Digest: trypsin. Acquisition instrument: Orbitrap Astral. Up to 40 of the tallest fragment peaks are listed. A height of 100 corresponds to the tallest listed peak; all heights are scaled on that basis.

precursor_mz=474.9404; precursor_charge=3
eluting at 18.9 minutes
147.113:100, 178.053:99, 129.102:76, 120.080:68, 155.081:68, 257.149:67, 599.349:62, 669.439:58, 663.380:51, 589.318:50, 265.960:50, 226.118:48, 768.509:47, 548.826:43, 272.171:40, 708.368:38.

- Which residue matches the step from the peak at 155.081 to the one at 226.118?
  Gap of 71.037 observed, consistent with residue mass 71.037 for alanine (A).

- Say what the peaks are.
  y1+ at 147.113, y6+ at 669.439, y7+ at 768.509, y11++ at 548.826, y12++ at 599.349, y14++ at 663.380, b2+ at 155.081, b3+ at 226.118, b13++ at 589.318, y1-H2O+ at 129.102

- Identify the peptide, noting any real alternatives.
  PGATGGDVVVRPAVK - almost certain

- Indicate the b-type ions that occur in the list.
  b2, b3 and b13.

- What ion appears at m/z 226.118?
  Identity of m/z 226.118: b3+ - the first 3 residues (PGA), charge 1+.

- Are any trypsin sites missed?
  No missed sites.